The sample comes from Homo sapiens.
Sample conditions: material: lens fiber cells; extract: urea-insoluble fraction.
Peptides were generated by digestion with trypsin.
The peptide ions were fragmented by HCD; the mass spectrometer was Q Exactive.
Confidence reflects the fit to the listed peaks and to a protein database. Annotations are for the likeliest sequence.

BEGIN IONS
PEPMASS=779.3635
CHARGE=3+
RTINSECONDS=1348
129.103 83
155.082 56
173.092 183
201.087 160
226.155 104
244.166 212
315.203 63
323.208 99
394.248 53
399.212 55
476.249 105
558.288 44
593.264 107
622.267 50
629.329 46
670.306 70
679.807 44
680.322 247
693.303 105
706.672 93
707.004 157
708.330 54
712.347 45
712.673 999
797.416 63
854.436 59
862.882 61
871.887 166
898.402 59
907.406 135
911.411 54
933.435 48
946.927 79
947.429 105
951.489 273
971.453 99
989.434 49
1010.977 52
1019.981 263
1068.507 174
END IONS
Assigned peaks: y1-H2O = 129.103, internal PG = 155.082, a2 = 173.092, b2 = 201.087, y2-H2O = 226.155, y2 = 244.166, y3 = 315.203, internal PPK = 323.208, internal PPKA = 394.248, y9++ = 399.212, y11++ = 476.249, y6 = 558.288, b11++ = 622.267, y7 = 629.329, y21+++ = 680.322, b13++ = 693.303, y22+++ = 712.673, y9 = 797.416, y10 = 854.436, y18-H2O++ = 862.882, y18++ = 871.887, y19-H2O++ = 898.402, y19++ = 907.406, b20++ = 946.927, b20++ isotope = 947.429, y11 = 951.489, y20++ = 971.453, y21-H2O++ = 1010.977, y21++ = 1019.981, y22++ = 1068.507
Possible peptides:
* AEPPKAPEQEQAAPGPAAGGEAPK plus a calcium ion in place of two protons (+37.947 Da), site not determined - 0.90
From protein: Brain acid soluble protein 1 (BASP1, P80723)
Measured neutral mass: 2335.069 Da